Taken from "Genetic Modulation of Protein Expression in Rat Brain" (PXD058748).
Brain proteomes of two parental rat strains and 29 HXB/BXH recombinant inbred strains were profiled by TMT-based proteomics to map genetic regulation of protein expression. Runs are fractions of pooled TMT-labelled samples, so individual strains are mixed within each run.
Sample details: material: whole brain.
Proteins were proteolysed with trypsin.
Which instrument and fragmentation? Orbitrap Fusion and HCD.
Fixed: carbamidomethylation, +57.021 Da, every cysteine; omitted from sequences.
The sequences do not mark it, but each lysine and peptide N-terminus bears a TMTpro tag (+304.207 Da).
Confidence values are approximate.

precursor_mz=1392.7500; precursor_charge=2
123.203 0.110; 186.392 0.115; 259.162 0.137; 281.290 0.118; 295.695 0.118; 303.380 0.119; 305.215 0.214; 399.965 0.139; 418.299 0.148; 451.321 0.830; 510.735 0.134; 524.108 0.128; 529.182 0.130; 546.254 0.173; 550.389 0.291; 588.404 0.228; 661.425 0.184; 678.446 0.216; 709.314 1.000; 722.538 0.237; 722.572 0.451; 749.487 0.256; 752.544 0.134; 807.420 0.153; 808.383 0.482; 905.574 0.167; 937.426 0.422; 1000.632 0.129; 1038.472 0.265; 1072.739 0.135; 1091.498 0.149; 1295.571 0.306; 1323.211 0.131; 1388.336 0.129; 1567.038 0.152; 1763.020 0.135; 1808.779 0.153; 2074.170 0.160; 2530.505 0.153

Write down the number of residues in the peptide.
Residues: 21.

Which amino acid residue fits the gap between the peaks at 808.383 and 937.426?
The two peaks differ by 129.043; this matches glutamate (E), residue mass 129.043.

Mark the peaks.
451.321 y1 | 550.389 y2 | 678.446 y3 | 749.487 y4 | 905.574 y6 | 709.314 b3 | 808.383 b4 | 937.426 b5 | 1038.472 b6 | 1295.571 b9 | 661.425 y3-NH3 | 1091.498 b7-H2O | 305.215 tag ion

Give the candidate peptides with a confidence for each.
CEDVETAEGVALTVTGVAQVK
Match probability: 99%
Other contenders: nothing close

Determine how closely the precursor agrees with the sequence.
Calculation gives m/z 1392.7509, hence an error of -0.6 ppm.

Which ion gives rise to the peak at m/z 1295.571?
The peak at m/z 1295.571 is the ion b9, which here means the first 9 residues (CEDVETAEG), charge 1+.